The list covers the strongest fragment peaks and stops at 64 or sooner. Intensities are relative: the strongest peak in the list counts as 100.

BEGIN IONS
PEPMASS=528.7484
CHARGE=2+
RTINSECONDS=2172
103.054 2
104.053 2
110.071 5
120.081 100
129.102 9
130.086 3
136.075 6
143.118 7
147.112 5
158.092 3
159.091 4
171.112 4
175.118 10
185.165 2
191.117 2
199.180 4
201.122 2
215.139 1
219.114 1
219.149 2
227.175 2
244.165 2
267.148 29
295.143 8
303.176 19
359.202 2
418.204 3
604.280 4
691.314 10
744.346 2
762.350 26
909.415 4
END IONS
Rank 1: FFASWDGAR
Assignment confidence: high, 99%
Other contenders: none
Elemental formula: C50H65N13O13 | Theoretical neutral mass: 1055.4825 Da | Share of listed intensity explained: 79% | Bonds covered: 7 of 8 | Protein: Matrin-type domain-containing protein (PCOR1329_LOCUS42129, A0ABN9TTA9) | Residues: 194-202 | Residues the ladder does not order: G7-A8
Peak assignments: 120.081 = imm(F), 158.092 = y_1-NH3, 159.091 = imm(W), 175.118 = y_1, 191.117 = int(FA-CO), 219.114 = int(FA), 267.148 = a_2, 295.143 = b_2, 303.176 = y_3, 418.204 = y_4, 604.280 = y_5, 691.314 = y_6, 744.346 = y_7-H2O, 762.350 = y_7, 909.415 = y_8

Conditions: This sample is of Prorocentrum donghaiense origin. The sample: material: cells (field phytoplankton); setting: coastal sea, dinoflagellate bloom area; extract: tryptic peptides, high-pH reversed-phase fraction. Digest: trypsin. Which instrument and fragmentation? Q Exactive HF and HCD.